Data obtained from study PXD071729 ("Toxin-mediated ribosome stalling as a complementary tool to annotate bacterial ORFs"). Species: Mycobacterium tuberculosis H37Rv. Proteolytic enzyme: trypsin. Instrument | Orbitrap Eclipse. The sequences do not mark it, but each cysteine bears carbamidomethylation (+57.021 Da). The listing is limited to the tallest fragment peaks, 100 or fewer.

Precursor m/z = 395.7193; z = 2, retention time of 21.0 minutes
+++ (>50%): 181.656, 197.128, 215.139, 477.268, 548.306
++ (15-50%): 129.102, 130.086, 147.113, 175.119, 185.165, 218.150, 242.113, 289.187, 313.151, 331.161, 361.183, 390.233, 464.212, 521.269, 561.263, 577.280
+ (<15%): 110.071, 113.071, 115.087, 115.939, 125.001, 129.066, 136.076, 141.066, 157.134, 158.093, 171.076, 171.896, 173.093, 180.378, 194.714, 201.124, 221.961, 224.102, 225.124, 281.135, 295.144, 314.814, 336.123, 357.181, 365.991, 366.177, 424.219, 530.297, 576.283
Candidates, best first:
- ELASTAAK [0.99]
PTMs: none
Precursor mass error: +1.0 ppm
Explained intensity: 41%
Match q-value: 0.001
Taxon: Mycobacterium tuberculosis
Precursor neutral mass: 789.424 Da
Residues whose order the peaks leave open: E1-L2
Interpreted peaks: y6 = 548.306, a2 = 215.139, y5 = 477.268, y2 = 218.150, y4 = 390.233, y1-H2O = 129.102, y1 = 147.113, y3 = 289.187, y1-NH3 = 130.086, int. ASTA = 331.161, b2-H2O = 225.124, y2-NH3 = 201.124, y6-H2O = 530.297